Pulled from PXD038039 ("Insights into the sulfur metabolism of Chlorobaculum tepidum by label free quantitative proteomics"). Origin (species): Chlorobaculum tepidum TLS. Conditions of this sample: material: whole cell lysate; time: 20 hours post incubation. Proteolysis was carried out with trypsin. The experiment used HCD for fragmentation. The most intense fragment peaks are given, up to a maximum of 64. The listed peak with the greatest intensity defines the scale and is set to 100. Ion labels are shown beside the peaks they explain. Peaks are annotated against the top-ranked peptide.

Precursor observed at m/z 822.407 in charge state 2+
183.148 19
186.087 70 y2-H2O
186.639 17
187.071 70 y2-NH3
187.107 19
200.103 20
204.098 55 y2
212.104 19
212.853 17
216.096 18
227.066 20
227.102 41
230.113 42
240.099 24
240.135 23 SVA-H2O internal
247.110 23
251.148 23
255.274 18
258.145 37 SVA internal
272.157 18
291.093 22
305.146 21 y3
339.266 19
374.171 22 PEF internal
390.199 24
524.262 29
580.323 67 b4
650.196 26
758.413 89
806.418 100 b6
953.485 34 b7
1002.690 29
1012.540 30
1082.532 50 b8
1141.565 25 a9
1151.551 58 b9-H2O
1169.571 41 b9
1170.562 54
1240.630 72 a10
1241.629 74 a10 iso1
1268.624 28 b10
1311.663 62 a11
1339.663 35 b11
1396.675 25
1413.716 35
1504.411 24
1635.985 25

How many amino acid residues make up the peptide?
The peptide is 14 residues long.

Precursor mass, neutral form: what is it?
1642.799 Da, which is the difference m/z − 1.00728 multiplied by 2.

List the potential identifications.
RIFYPEFESVATQG [0.99]

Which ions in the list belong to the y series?
y2 and y3.